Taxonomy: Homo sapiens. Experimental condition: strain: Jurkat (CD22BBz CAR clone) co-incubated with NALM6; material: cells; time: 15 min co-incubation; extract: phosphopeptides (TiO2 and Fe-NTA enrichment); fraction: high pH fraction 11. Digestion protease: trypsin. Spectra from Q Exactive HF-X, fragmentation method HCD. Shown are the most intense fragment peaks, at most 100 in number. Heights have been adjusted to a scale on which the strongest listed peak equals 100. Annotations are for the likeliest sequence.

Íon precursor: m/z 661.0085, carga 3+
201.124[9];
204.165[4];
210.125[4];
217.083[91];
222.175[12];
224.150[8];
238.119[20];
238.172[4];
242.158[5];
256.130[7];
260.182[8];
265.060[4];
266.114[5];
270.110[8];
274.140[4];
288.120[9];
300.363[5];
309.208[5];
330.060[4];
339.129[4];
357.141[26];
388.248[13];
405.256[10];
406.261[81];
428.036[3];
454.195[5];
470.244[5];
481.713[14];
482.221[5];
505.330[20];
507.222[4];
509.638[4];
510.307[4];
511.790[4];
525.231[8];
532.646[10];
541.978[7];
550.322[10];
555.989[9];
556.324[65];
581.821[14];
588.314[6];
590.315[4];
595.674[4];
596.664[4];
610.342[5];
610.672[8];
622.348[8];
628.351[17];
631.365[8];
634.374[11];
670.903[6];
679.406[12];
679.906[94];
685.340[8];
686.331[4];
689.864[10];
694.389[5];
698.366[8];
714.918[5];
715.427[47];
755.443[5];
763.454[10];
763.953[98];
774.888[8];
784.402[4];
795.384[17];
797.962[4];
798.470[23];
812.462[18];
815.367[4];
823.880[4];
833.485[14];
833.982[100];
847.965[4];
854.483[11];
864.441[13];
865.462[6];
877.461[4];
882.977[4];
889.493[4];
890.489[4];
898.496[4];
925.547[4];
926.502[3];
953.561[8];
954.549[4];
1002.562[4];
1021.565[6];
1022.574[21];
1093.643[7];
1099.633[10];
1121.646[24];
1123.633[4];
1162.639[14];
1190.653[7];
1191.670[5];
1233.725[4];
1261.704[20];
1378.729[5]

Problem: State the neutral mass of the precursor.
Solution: 1980.004 Da, calculated as (m/z − 1.00728) × 3.

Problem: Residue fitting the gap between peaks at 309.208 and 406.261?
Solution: A difference of 97.053 is observed; it matches proline (P), residue mass 97.053.

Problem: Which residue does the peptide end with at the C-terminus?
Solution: K, that is, lysine.

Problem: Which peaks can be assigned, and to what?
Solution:
* 222.18 = y2 +AK(+4)
* 309.21 = y3 +S
* 406.26 = y4 +P
* 505.33 = y5 +V
* 634.37 = y6 +E
* 1099.63 = y11
* 550.32 = y11++
* 679.91 = y13++ +PR(+6)
* 715.43 = y14++ +A
* 763.95 = y15++ +P
* 882.98 = y17++ +AS(ph)
* 217.08 = b2 +SE
* 288.12 = b3 +A
* 204.17 = y2-H2O
* 388.25 = y4-H2O
* 670.90 = y13-H2O++
* 755.44 = y15-NH3++
* 798.47 = y16-H3PO4++
* 833.98 = y17-H3PO4++
* 898.50 = y18-H3PO4++
* 270.11 = b3-H2O
* 357.14 = b4-H3PO4
* 454.20 = b5-H3PO4
* 525.23 = b6-H3PO4
* 784.40 = b8-H3PO4
* 481.71 = b9-NH3++
* 689.86 = b14-H3PO4++
* 628.35 = precursor-H3PO4+++
* 201.12 = internal SL
* 238.12 = internal PAS-H2O
* 256.13 = internal PAS
* 260.18 = internal PR(+6)
* 265.06 = internal S(ph)P

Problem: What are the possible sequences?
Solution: SEAS(ph)PAPR(+6)PPASLEVPSAK(+4)
ID confidence: 0.99